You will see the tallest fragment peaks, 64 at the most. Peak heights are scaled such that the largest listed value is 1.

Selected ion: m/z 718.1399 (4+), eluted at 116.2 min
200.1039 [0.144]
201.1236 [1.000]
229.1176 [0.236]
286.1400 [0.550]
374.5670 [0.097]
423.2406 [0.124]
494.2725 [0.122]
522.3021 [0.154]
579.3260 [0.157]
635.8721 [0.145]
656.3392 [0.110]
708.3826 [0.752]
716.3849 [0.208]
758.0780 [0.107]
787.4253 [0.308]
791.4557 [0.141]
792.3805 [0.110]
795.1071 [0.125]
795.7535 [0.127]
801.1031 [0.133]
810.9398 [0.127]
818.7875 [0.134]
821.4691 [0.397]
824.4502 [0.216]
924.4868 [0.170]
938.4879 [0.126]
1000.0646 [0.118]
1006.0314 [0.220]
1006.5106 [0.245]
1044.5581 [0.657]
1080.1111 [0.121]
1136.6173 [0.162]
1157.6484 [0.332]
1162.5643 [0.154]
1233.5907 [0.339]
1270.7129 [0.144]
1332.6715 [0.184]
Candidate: DLGLAQDSATSTKTPILLGSLAHQIYR [99%]
Molecular formula: C126H209N35O41
Theoretical neutral mass: 2868.5345 Da
Bond coverage: 13 of 26
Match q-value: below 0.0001
Identified fragments: 200.1039: int(AQ), 201.1236: a2, 229.1176: b2, 286.1400: b3, 494.2725: y8(2+), 579.3260: y4, 635.8721: y11(2+), 716.3849: y5, 758.0780: y21(3+), 787.4253: y6, 791.4557: y14(2+), 824.4502: y23(3+), 1000.0646: y18(2+), 1044.5581: y9, 1136.6173: y21(2+), 1157.6484: y10, 1270.7129: y11
Probably co-isolated: AAYNLVRDDGSAVIWVTFR [z=3] - 522.3021: y4, 708.3826: y5, 821.4691: y6, 1233.5907: b12

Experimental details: Sample: Mus musculus. The digestion used trypsin. Instrument and fragmentation method: Orbitrap Exploris 480, HCD.